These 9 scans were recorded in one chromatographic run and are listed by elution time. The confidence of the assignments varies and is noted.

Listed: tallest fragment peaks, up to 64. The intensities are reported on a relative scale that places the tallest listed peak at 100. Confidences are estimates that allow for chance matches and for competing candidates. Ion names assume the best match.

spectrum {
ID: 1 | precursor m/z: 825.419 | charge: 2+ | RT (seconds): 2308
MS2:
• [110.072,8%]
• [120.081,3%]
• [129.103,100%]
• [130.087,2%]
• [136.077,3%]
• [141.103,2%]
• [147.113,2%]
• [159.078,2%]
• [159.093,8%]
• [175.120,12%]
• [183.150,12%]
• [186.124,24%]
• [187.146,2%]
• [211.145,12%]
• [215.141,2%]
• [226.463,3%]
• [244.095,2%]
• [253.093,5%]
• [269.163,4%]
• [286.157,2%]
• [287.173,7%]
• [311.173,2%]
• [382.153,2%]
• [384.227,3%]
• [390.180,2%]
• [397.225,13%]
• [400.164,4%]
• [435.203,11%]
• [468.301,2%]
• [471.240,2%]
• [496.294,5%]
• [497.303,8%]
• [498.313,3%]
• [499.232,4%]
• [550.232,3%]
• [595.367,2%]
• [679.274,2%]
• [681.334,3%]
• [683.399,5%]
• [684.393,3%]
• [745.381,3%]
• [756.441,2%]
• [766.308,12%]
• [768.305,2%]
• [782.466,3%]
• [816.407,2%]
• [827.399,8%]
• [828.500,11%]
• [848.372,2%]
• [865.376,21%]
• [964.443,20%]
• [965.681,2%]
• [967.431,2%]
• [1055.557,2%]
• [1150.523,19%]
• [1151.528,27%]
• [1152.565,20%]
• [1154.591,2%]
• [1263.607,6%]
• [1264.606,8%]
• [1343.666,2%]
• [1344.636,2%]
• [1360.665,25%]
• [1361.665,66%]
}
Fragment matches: y11 M+1 (1361.665), y9 M+1 (1151.528), y11 (1360.665), y7 (865.376), y8 (964.443), y9 (1150.523), int PLW (397.225), y1 (175.120), y6 (766.308), y3 (435.203), Imm-W (159.093), b5 (497.303), y10 M+1 (1264.606), b3 (287.173), y10 (1263.607), int PLWV (496.294), b6 (683.399), b3-H2O (269.163), y4 (550.232), int LWVV (498.313), b4 (384.227), b7 (782.466), y5 (679.274), int PLWVV (595.367), b12 (1343.666), b2 (159.078)
Sequence: TGKPLWVVSEDMER picked at isotope +3
Match confidence: 99%
Other candidates: nothing close
Observed mass: 1648.823 Da (M+3 peak)

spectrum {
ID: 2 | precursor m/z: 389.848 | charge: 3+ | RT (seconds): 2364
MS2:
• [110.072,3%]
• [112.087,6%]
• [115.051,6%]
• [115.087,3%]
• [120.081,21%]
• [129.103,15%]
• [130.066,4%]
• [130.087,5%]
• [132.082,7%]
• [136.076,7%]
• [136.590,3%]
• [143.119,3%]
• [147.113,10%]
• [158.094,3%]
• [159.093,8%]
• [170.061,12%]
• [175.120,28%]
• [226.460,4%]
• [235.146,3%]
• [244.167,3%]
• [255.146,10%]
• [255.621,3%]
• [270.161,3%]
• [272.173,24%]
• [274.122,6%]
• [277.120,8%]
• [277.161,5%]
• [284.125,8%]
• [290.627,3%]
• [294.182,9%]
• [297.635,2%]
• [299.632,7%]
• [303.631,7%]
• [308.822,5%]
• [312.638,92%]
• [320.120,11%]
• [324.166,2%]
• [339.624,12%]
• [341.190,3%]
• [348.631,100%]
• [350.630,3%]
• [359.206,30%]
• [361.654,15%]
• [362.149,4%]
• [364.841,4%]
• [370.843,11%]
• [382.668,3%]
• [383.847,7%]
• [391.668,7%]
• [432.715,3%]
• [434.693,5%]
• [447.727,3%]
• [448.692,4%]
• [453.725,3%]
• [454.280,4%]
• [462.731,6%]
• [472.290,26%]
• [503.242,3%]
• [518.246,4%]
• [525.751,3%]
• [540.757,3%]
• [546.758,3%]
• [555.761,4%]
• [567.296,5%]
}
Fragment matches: y3 (359.206), y1 (175.120), y4 (472.290), y2 (272.173), y10+++ (370.843), y2-NH3 (255.146), p-H2O+++ (383.847), b2 (115.051), Imm-R-NH3 (112.087), y8++ (462.731), y8+++ (308.822), y10++ (555.761), y4-H2O (454.280), y9-H2O++ (518.246), y10-H2O++ (546.758), y8-H2O++ (453.725), y1-NH3 (158.094), y2++ (136.590)
Sequence: GGESVLDLSPR with a calcium ion in place of two protons (+37.947 Da); the site is not settled
Match confidence: 90%
Other candidates: nothing close
Observed mass: 1166.522 Da

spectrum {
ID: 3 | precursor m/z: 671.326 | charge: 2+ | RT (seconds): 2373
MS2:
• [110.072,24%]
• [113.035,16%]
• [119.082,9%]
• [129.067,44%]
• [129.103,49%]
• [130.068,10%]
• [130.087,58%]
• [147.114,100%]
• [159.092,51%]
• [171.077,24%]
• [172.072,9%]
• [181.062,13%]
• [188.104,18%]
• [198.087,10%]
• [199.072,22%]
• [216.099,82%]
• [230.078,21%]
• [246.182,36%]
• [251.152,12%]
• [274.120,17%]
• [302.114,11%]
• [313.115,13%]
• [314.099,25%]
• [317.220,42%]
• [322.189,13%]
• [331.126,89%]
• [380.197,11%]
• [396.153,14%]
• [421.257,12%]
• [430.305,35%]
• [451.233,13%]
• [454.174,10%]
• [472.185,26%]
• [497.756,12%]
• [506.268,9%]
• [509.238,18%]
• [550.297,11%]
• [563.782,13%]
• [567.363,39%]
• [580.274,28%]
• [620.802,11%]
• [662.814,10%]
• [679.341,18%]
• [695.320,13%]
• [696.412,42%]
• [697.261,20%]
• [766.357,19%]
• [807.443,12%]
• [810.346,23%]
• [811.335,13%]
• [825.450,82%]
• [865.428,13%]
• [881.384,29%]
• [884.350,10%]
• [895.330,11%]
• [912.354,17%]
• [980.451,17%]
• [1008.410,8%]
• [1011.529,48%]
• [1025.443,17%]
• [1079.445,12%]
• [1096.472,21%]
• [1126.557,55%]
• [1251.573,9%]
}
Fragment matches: y1 (147.114), b3 (331.126), y7 (825.450), b2 (216.099), y1-NH3 (130.087), y9 (1126.557), Imm-W (159.092), y1-H2O (129.103), y8 (1011.529), y3 (317.220), y6 (696.412), y5 (567.363), y2 (246.182), y4 (430.305), b3-NH3 (314.099), Imm-H (110.072), b2-NH3 (199.072), b9 (1096.472), int ND (230.078), a2 (188.104), int EEHL (509.238), int DW-CO (274.120), b7 (912.354), b8 (1025.443), int EEH (396.153), y9++ (563.782), b3-H2O (313.115), int EHLA (451.233), int HLA (322.189), int HLAV (421.257), y7-H2O (807.443), y8-NH3++ (497.756), b9-NH3 (1079.445), int HL (251.152), y10++ (620.802), int EHL (380.197), b7-NH3 (895.330), int DW (302.114), p-NH3++ (662.814), b2-H2O (198.087), y8++ (506.268), b8-NH3 (1008.410)
Sequence: TNDWEEHLAVK
Match confidence: 99%
Other candidates: nothing close
Observed mass: 1340.637 Da

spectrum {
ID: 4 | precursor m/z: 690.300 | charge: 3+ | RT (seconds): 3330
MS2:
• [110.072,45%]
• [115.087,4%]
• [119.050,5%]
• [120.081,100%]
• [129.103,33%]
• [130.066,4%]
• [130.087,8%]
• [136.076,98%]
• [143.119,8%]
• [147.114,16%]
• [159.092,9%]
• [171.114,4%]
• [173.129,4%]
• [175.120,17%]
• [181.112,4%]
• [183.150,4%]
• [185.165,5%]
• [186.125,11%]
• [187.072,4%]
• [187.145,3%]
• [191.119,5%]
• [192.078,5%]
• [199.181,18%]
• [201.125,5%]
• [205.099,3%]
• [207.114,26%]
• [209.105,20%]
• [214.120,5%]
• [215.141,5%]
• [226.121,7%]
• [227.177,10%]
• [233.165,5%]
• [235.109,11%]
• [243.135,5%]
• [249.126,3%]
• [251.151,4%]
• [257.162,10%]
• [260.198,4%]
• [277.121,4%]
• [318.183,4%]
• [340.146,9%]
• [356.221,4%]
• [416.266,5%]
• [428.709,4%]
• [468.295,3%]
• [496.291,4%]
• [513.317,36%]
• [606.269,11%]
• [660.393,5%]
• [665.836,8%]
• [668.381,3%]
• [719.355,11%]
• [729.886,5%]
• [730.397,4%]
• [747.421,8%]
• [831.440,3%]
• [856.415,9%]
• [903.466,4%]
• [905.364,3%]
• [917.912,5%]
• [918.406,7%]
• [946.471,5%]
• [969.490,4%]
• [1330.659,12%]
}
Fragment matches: Imm-F (120.081), Imm-Y (136.076), Imm-H (110.072), y1-H2O (129.103), a2 (207.114), int AH (209.105), y1 (147.114), b2 (235.109), y1-NH3 (130.087), y16++ M+1 (918.406), y16++ (917.912), y8 (946.471), int AD (187.072), y2 (260.198), int HL (251.151), y7 (831.440), b16++ (905.364), y6 (668.381), y4 (468.295)
Sequence: YAADEDAFFADYAEAHLK with a sodium ion in place of a proton (+21.982 Da); the site is not settled
Match confidence: 40%
Other candidates: nothing close
Observed mass: 2067.878 Da

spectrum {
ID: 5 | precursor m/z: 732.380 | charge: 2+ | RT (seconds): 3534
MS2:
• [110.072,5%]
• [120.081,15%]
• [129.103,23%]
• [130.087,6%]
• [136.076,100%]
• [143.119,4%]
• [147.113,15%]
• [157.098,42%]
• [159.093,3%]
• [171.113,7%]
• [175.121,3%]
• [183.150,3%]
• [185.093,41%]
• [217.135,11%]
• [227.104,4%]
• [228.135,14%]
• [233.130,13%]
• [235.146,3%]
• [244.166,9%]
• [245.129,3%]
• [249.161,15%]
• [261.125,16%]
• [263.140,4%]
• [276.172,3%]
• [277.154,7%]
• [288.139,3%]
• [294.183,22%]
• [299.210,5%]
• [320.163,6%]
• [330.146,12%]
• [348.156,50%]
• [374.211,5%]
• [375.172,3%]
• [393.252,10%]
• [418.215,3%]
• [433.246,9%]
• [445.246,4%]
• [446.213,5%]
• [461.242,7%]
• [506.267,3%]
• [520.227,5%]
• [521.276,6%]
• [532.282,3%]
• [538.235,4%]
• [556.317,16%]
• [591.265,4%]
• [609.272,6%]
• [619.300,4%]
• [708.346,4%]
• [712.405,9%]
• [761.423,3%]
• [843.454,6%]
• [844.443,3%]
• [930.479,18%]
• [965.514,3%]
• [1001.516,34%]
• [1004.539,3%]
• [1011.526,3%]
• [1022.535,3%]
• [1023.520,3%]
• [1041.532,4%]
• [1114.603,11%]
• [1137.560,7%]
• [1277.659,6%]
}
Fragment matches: Imm-Y (136.076), b3 (348.156), a2 (157.098), b2 (185.093), y9 (1001.516), y1-H2O (129.103), y2 (294.183), y8 (930.479), int PY (261.125), y4 (556.317), Imm-F (120.081), y1 (147.113), int PY-CO (233.130), b3-H2O (330.146), y10 (1114.603), y3 (393.252), y6 (712.405), a4 (433.246), y2-NH3 (277.154), b4 (461.242), y11 (1277.659), a3 (320.163), y7 (843.454), y1-NH3 (130.087), int PYI (374.211), int VY (263.140), int PYIA (445.246), int VY-CO (235.146), b5 (532.282), int SMGV (375.172), y2-H2O (276.172), int MGV (288.139)
Sequence: SPYIASMGVYVFK picked at isotope +2
Match confidence: 99%
Other candidates: nothing close
Observed mass: 1462.745 Da (M+2 peak)

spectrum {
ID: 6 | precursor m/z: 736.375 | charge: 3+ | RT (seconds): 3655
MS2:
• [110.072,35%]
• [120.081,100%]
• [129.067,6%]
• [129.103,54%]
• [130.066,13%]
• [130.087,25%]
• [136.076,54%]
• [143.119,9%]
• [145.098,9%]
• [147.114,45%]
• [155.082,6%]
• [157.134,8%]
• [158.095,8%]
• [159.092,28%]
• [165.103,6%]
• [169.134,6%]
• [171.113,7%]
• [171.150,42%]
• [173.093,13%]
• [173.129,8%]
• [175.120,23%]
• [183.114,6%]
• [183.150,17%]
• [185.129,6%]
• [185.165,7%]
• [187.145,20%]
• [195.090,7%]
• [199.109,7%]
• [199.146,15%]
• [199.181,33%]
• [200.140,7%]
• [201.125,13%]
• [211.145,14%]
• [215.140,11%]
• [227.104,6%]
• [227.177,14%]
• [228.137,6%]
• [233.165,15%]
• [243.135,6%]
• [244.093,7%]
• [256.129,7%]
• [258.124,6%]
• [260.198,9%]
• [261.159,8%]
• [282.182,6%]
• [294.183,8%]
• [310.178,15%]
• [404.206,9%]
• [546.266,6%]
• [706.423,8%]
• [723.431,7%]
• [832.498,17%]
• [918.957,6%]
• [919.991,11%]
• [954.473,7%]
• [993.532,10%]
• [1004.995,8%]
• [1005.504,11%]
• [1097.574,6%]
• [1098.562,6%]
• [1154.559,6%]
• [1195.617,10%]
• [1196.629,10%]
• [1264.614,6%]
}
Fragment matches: y1-H2O (129.103), Imm-Y (136.076), y1 (147.114), a2 (171.150), y1-NH3 (130.087), b2 (199.146), y2 (310.178), y18++ M+1 (1005.504), y6 (706.423), y18++ (1004.995), y17++ (954.473), b3-H2O (282.182), y16++ (918.957)
Sequence: VVTATISGTLYDEEPLSVYK, carrying a sodium ion in place of a proton (+21.982 Da) at an undetermined site
Match confidence: 40%
Other candidates: nothing close
Observed mass: 2206.103 Da

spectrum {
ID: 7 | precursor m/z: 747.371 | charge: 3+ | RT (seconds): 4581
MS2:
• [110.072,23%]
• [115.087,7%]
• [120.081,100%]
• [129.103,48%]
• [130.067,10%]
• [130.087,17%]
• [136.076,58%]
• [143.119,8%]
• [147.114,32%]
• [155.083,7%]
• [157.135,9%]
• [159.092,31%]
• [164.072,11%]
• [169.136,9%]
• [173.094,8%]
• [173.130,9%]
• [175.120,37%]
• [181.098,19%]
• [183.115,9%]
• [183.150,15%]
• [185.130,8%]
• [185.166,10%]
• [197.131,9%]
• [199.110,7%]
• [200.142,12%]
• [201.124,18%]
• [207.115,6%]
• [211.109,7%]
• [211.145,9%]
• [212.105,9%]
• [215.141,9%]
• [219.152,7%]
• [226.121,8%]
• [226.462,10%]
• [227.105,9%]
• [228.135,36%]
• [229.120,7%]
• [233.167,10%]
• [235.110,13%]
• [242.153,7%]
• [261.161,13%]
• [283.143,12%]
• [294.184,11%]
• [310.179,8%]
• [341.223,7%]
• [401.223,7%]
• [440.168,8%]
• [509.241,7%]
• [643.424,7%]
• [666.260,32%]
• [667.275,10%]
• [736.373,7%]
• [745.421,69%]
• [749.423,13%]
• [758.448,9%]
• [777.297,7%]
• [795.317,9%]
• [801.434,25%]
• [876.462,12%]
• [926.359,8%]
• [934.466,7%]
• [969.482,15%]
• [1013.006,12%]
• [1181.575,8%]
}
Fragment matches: y1 (175.120), Imm-W (159.092), y6 (801.434), b9 (969.482), a2 (183.150), b2 (211.145), y12++ (736.373), y6++ (401.223)
Sequence: PLADLMQEANQEVPEWLTR
Match confidence: 25%
Other candidates: nothing close
Observed mass: 2239.091 Da

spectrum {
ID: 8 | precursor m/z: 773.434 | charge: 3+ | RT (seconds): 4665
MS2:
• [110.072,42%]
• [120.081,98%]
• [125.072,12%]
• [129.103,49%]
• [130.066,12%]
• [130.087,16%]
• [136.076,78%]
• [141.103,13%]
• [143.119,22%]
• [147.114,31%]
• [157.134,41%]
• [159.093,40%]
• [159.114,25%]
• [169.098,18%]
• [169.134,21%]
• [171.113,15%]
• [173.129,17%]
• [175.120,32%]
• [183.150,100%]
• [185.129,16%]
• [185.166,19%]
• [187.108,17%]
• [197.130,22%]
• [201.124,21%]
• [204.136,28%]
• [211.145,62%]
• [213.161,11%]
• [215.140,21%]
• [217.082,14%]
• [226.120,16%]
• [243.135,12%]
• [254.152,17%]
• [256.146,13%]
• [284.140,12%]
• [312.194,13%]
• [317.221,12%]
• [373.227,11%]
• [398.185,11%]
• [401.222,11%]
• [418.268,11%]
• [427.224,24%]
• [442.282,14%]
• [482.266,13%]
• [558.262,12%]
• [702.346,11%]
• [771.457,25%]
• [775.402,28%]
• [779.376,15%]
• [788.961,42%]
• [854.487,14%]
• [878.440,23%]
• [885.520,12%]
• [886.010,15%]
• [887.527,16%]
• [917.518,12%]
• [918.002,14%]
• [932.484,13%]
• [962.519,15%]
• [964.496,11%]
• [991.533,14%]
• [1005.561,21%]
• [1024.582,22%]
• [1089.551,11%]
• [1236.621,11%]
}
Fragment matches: y1-H2O (129.103), Imm-H (110.072), y15++ (788.961), a2 (157.134), y1 (147.114), y2 (204.136), y3++ (159.114), int PLTD (427.224), y9 (1024.582), y4-NH3++ (201.124), y2-NH3 (187.108), b2 (185.129), y8 (887.527), y1-NH3 (130.087), y18++ (962.519), y16++ (854.487), b10-H2O (991.533), int PLT (312.194), int PLTDM (558.262), y3 (317.221), y4 (418.268)
Sequence: ALPLTDMPLGTAIHNIEITLGK
Match confidence: 90%
Other candidates: nothing close
Observed mass: 2317.280 Da

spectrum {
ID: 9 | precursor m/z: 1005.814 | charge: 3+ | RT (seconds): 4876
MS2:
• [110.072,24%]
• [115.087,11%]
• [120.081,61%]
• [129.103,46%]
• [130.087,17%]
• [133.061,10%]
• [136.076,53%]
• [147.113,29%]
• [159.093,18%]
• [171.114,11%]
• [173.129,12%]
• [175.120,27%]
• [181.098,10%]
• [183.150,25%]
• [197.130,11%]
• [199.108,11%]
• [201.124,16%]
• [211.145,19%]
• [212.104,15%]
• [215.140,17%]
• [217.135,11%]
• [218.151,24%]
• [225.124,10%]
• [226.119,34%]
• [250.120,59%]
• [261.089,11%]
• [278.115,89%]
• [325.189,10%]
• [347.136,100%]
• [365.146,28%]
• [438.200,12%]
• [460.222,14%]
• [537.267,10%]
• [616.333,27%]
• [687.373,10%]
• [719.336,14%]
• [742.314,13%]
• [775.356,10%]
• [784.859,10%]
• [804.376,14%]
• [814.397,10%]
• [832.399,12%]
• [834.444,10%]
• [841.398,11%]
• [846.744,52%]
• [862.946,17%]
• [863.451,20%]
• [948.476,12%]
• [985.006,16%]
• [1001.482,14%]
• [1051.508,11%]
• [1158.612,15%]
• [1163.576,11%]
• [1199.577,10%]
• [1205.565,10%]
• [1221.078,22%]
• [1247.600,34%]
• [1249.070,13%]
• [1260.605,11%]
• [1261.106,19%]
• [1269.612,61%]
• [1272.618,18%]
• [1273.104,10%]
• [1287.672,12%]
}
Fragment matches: no ion series assigned
Sequence: unassigned
Observed mass: 3014.420 Da

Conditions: The protease used was trypsin. How were the ions fragmented? By HCD.